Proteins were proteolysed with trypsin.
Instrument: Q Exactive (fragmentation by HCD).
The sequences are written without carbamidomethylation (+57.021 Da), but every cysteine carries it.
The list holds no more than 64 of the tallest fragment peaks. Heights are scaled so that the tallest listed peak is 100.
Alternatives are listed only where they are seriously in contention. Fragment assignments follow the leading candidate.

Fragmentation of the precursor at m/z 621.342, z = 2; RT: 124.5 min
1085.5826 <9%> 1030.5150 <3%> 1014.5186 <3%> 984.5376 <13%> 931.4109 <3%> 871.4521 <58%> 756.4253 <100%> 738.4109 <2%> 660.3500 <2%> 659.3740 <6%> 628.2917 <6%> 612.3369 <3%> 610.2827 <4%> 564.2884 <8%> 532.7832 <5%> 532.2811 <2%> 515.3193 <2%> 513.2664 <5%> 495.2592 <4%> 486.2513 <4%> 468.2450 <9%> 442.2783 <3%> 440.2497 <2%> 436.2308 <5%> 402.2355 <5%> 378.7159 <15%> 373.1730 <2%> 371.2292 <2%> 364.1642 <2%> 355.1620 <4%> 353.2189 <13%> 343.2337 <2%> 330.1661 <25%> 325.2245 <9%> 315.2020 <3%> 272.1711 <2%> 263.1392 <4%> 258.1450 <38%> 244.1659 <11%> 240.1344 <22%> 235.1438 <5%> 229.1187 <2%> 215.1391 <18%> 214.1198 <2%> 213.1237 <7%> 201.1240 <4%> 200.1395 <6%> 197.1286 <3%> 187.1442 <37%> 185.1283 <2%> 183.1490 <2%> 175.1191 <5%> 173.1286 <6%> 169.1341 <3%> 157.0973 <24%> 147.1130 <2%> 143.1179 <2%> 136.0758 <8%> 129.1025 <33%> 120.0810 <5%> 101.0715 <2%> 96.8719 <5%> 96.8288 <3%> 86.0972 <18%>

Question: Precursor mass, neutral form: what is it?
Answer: Evaluating 2 × (m/z − 1.00728) gives 1240.669 Da.

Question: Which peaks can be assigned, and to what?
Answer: {"y1": 147.1130, "y2": 244.1659, "y3": 315.2020, "y4": 402.2355, "y5": 515.3193, "y7": 659.3740, "y8": 756.4253, "y8^2+": 378.7159, "y9": 871.4521, "y9^2+": 436.2308, "y10": 984.5376, "y11": 1085.5826, "b2": 157.0973, "b3": 258.1450, "b4": 371.2292, "b5": 486.2513, "y8-H2O": 738.4109, "b3-H2O": 240.1344, "b4-H2O": 353.2189, "b5-H2O": 468.2450, "a2": 129.1025, "a4": 343.2337, "parent-H2O^2+": 612.3369, "int VT-CO": 173.1286, "int TI-CO": 187.1442, "int TI-H2O": 197.1286, "int VT": 201.1240, "int TI": 215.1391, "int ID": 229.1187, "int TID": 330.1661, "int PGSLSA": 513.2664, "immonium L/I": 86.0972}

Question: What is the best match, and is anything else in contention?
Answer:
#1 GVTIDPGSLSAPK | 0.99

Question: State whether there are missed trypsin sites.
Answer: Missed cleavages: none.

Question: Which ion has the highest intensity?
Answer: m/z 756.4253 is labelled y8, which refers to the last 8 residues (PGSLSAPK), charge 1+.

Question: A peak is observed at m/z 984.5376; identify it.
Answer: The ion y10 gives the peak at m/z 984.5376; it corresponds to the last 10 residues (IDPGSLSAPK), charge 1+.